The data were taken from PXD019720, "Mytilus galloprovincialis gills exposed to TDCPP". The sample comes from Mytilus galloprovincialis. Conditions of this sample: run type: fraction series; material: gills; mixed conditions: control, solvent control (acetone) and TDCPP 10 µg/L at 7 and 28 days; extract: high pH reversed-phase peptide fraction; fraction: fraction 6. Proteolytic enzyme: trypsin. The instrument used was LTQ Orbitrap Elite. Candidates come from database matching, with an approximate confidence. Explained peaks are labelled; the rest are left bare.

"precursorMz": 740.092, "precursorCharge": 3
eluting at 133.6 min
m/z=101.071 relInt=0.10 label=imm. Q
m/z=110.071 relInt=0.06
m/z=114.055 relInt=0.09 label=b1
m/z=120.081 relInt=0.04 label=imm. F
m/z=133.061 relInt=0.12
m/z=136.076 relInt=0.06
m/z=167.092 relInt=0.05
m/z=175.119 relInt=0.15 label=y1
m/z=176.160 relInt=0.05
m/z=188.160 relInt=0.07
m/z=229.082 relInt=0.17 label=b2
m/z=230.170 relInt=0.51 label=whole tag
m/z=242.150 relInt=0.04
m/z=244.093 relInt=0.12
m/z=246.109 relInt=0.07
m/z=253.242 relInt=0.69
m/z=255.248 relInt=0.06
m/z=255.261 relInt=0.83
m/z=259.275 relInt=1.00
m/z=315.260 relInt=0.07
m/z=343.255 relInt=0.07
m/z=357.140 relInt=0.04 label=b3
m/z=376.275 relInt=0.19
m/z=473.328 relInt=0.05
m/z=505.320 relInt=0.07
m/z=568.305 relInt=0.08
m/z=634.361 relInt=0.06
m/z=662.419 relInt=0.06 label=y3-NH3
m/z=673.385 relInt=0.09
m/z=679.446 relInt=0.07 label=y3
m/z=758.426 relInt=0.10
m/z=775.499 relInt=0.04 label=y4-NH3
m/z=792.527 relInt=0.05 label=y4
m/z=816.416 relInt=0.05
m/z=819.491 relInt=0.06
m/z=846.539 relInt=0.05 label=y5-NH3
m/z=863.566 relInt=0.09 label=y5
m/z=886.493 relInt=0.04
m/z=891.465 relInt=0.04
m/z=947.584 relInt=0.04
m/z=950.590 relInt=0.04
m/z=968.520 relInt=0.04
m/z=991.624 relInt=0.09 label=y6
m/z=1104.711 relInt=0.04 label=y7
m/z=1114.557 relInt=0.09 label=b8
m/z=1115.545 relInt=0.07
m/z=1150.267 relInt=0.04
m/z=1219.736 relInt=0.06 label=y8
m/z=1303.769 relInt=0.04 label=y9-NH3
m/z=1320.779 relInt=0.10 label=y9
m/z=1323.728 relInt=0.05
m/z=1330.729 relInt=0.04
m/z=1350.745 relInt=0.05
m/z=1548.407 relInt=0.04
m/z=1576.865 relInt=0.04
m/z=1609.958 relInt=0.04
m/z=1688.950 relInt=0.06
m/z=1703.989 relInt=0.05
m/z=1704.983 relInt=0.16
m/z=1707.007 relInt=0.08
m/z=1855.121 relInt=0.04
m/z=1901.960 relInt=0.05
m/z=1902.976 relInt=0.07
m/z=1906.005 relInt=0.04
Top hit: (+42.01)-ADQPSK(+229.16)TDIQAIFK(+229.16)R, 99%
Modified residues: acetylation on the N-terminus, a TMT 6/10/11-plex tag on K6 and a TMT 6/10/11-plex tag on K14 | Formula: C93[13C]8H166N24[15N]2O29 | Share of listed intensity explained: 26% | Bonds covered: 11 of 14